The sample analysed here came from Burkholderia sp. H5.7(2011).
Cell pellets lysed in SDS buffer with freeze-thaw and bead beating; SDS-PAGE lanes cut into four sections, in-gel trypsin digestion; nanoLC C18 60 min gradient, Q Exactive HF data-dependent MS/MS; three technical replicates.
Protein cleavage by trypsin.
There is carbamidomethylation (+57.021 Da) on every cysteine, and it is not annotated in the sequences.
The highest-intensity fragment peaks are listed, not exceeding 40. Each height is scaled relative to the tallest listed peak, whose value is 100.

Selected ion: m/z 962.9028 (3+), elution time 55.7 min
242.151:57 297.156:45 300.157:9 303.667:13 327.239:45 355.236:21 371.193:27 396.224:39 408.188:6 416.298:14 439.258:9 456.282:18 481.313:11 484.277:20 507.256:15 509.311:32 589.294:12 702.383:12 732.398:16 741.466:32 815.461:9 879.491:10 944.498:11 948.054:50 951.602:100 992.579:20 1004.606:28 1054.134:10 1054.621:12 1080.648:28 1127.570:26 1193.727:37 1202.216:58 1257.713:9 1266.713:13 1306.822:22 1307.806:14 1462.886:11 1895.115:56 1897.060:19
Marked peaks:
ion	m/z
b3	242.151
int. PAQ	297.156
int. GIE	300.157
a4	327.239
b4	355.236
int. AGIE	371.193
int. PAQV	396.224
y3	416.298
int. LPID	439.258
a5	456.282
b5	484.277
int. PAQVL	509.311
y6	741.466
b9	879.491
y17++	948.054
y8	951.602
b10	992.579
y18++	1004.606
y19++	1054.134
y9	1080.648
y10	1193.727
y22++	1202.216
y23-H2O++	1257.713
y23++	1266.713
y11	1306.822
y13	1462.886
y17	1895.115
Assignment: LAGIEPAQVLPFSTGVILEPLPIDRLK
Confidence in the match: 99%
Modifications: none; Chemical formula: C135H224N32O37; Precursor error: +8.2 ppm; Explained intensity: 82%; Observed mass: 2885.687 Da; Residues the ladder does not order: L1-G3, P6-Q8, P11-T14, G15-V16, P20-L21, P22-D24, R25-K27